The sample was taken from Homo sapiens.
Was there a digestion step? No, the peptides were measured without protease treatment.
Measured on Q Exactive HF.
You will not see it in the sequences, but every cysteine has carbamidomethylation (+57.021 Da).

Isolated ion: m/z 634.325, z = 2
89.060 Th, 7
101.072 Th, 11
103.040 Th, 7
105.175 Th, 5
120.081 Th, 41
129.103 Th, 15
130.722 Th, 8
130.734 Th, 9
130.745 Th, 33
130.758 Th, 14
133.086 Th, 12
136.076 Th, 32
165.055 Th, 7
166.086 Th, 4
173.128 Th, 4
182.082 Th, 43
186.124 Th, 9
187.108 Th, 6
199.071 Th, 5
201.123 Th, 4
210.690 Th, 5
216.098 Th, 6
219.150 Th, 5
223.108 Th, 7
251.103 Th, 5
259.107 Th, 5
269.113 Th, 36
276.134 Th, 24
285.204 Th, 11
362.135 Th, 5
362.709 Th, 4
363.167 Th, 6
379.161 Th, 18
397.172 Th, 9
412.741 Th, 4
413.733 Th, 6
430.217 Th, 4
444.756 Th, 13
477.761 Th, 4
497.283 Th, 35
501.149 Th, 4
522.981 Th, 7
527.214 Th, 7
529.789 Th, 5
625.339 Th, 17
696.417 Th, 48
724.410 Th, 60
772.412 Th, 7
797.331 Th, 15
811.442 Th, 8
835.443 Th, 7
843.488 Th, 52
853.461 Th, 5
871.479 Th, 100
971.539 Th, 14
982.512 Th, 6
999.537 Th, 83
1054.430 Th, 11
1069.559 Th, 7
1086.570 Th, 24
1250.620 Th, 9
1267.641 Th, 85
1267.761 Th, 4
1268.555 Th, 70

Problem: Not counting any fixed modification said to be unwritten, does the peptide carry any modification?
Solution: No, there is none to report.

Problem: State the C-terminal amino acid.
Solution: Y = tyrosine.

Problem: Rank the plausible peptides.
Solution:
1) RKPDQVFQSY	very strong, 99%

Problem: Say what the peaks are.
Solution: y(1) (182.08); y(2) (269.11); y(3) (397.17); b(2) (285.20); b(4) (497.28); b(5) (625.34); b(6) (724.41); b(6)++ (362.71); b(7) (871.48); b(8) (999.54); b(9) (1086.57); y(2)-H2O (251.10); y(3)-H2O (379.16); y(4)-NH3 (527.21); b(7)-H2O (853.46); b(8)-NH3 (982.51); a(6) (696.42); a(7) (843.49); a(8) (971.54); precursor (1267.64); int QS (216.10); int FQ (276.13); int FQS (363.17); imm. Q (101.07); imm. F (120.08); imm. Y (136.08)

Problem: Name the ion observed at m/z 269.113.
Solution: m/z 269.113 is due to y(2), that is, the last 2 residues (SY), charge 1+.

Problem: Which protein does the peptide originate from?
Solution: Ubiquitin carboxyl-terminal hydrolase 47 (USP47, Q96K76), residues 700 to 709.